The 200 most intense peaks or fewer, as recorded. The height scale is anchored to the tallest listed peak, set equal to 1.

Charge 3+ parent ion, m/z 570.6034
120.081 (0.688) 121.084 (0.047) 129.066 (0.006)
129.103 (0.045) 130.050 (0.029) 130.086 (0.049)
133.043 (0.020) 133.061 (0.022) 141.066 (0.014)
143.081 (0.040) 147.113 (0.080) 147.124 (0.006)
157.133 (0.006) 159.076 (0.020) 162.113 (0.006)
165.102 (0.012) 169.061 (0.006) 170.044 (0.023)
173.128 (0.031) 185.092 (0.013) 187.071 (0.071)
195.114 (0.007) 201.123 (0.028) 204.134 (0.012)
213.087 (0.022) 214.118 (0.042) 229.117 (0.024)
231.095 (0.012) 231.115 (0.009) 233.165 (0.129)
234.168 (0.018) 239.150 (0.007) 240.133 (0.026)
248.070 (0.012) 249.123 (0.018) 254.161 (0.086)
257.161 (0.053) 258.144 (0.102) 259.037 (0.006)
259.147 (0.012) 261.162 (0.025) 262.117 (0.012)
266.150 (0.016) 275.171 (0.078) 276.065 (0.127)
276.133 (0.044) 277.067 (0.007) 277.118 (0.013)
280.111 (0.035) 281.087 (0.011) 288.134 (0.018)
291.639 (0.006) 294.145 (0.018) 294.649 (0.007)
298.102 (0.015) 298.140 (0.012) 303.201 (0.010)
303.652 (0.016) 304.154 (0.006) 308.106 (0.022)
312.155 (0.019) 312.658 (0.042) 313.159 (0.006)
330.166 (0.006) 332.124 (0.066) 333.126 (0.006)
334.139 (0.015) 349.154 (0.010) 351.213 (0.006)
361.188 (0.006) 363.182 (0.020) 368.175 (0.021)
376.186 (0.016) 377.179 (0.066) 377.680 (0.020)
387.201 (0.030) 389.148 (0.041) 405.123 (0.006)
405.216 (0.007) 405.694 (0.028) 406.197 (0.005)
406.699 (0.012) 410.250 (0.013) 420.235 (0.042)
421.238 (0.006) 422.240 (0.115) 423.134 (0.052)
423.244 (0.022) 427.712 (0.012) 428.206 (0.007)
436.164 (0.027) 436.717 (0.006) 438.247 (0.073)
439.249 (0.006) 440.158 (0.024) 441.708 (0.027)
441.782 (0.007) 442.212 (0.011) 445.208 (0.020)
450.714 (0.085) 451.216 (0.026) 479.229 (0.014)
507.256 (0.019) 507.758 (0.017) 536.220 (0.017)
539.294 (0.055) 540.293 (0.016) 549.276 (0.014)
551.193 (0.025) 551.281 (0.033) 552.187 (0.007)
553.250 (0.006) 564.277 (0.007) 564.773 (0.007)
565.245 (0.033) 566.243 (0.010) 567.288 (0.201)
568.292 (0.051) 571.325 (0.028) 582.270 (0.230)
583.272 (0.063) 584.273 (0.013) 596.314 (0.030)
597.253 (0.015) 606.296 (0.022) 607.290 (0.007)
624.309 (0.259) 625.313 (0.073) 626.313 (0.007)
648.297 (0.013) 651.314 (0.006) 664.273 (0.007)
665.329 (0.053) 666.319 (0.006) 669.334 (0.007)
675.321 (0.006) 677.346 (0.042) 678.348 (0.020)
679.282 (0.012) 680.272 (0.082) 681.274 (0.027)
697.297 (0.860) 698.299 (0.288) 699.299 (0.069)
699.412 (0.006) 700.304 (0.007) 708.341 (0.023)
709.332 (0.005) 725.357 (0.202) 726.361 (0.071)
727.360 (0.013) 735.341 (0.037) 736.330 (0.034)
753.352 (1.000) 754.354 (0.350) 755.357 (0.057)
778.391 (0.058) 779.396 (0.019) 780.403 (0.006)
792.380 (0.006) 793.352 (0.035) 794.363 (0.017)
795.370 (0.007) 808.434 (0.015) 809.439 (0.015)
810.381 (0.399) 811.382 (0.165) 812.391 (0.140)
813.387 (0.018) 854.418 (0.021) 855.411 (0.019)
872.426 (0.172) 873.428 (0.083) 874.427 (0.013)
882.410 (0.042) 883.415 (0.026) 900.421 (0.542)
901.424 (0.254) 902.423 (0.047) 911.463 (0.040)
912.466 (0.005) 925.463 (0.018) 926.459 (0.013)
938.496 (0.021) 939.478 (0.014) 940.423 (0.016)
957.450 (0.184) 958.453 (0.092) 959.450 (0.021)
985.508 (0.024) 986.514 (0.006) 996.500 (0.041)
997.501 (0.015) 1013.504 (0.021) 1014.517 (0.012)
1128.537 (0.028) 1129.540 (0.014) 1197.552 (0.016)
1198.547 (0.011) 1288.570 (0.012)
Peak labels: 120.08 imm F; 121.08 imm F M+1; 129.10 y1-H2O; 130.09 y1-NH3; 133.04 imm C(cam); 147.11 y1; 159.08 int. EG-CO; 169.06 int. EG-H2O; 185.09 int. PS; 187.07 int. EG; 195.11 int. PP; 201.12 int. ID-CO; 229.12 int. ID; 233.17 int. FI-CO; 234.17 int. FI-CO M+1; 248.07 int. DC(cam)-CO; 249.12 int. EF-CO; 254.16 b2; 257.16 y2-H2O; 258.14 y2-NH3; 259.15 y2-NH3 M+1; 261.16 int. FI; 275.17 y2; 276.07 int. DC(cam); 276.13 int. FQ; 277.07 int. DC(cam) M+1; 277.12 int. EF; 280.11 int. C(cam)F-CO; 291.64 y4(2+); 303.65 b6-H2O(2+); 304.15 b6-H2O(2+) M+1; 308.11 int. C(cam)F; 312.66 b6(2+); 313.16 b6(2+) M+1; 334.14 int. GEF; 349.15 y5(2+); 351.21 b3; 368.18 b7-H2O(2+); 376.19 int. FID; 377.18 b7(2+); 377.68 b7(2+) M+1; 389.15 int. IDC(cam); 405.22 y3-NH3; 405.69 y6(2+); 406.20 y6(2+) M+1; 410.25 a4; 420.24 b4-H2O; 421.24 b4-H2O M+1; 422.24 y3; 423.13 int. DC(cam)F; 423.24 y3 M+1; 436.16 int. C(cam)FQ; 438.25 b4; 439.25 b4 M+1; 441.71 b8-H2O(2+); 442.21 b8-H2O(2+) M+1; 450.71 b8(2+); 451.22 b8(2+) M+1; 479.23 y7(2+); 507.26 b9(2+); 507.76 b9(2+) M+1; 536.22 int. FIDC(cam); 539.29 a5; 540.29 a5 M+1; 549.28 b5-H2O; 551.19 int. DC(cam)FQ; 565.25 y4-NH3; 566.24 y4-NH3 M+1; 567.29 b5; 568.29 b5 M+1; 582.27 y4; 583.27 y4 M+1; 584.27 y4 M+2; 596.31 a6; 597.25 int. PPSEGE; 606.30 b6-H2O; 624.31 b6; 625.31 b6 M+1; 626.31 b6 M+2; 679.28 y5-H2O; 680.27 y5-NH3; 681.27 y5-NH3 M+1; 697.30 y5; 698.30 y5 M+1; 699.30 y5 M+2; 700.30 y5 M+3; 725.36 a7; 726.36 a7 M+1; 727.36 a7 M+2; 735.34 b7-H2O; 736.33 b7-NH3; 753.35 b7; 754.35 b7 M+1; 755.36 b7 M+2; 793.35 y6-NH3; 810.38 y6; 811.38 y6 M+1; 812.39 y6 M+2; 813.39 y6 M+3; 872.43 a8; 873.43 a8 M+1; 874.43 a8 M+2; 882.41 b8-H2O; 883.42 b8-H2O M+1; 900.42 b8; 901.42 b8 M+1; 902.42 b8 M+2; 940.42 y7-NH3; 957.45 y7; 958.45 y7 M+1; 959.45 y7 M+2; 985.51 a9; 986.51 a9 M+1; 1013.50 b9; 1128.54 b10; 1129.54 b10 M+1; 1288.57 b11
Top candidate: RPPSEGEFIDC(cam)FQK
Probability: 0.99
Mods: carbamidomethylation on C11 | Chemical formula: C75H112N20O24S | Error: +0.3 ppm | Bond coverage: 12 of 13 | From protein: Epidermal growth factor receptor kinase substrate 8-like protein 2 (EPS8L2, Q9H6S3) | Protein's organism: Homo sapiens | Residues the ladder does not order: R1-P2

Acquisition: Source organism: Homo sapiens. Conditions of this sample: run type: fraction series; strain: Hep3B; material: cells; health: hepatocellular carcinoma; method: Q Exactive, data-dependent LC-MS/MS; fraction: fraction 1. Fragmentation used: HCD.